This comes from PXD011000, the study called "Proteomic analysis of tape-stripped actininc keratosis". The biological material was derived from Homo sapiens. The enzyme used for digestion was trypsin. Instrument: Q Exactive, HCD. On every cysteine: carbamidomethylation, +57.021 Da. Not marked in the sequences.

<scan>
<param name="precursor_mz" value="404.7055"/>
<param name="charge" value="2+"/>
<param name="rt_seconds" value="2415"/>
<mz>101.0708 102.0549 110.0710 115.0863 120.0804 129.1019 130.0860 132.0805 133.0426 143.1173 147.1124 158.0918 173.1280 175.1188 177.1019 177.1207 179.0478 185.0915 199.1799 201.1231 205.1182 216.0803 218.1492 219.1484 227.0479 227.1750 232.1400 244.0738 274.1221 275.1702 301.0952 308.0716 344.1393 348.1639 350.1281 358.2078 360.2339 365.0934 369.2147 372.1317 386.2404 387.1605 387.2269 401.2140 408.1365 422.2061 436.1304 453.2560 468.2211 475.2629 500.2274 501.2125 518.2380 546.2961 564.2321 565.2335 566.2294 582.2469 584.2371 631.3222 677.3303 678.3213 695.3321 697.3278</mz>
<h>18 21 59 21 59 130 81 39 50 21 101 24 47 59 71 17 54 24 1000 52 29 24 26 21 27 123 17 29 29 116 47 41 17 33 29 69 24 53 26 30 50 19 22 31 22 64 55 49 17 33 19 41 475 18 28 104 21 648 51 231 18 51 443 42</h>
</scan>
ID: IICM[Oxidation]GAK - 0.99
Modifications: oxidation on M4
Chemical formula: C33H61N9O10S2
Theoretical neutral mass: 807.3983 Da
Explained intensity: 51%
Bonds covered: 6 of 6
Taxon: Homo sapiens
Neutral mass: 807.396 Da
Stretches of unproven order: none
Fragment assignments: 129.10 [y1-H2O], 130.09 [y1-NH3], 133.04 [imm(C(cam))], 147.11 [y1], 199.18 [a2], 201.12 [y2-NH3], 218.15 [y2], 227.18 [b2], 274.12 [int IC], 275.17 [y3], 308.07 [int CM[Oxidation]], 348.16 [y6++], 358.21 [y4-CH4SO], 365.09 [int CM[Oxidation]G], 422.21 [y4], 436.13 [int CM[Oxidation]GA], 518.24 [y5-CH4SO], 631.32 [y6-CH4SO]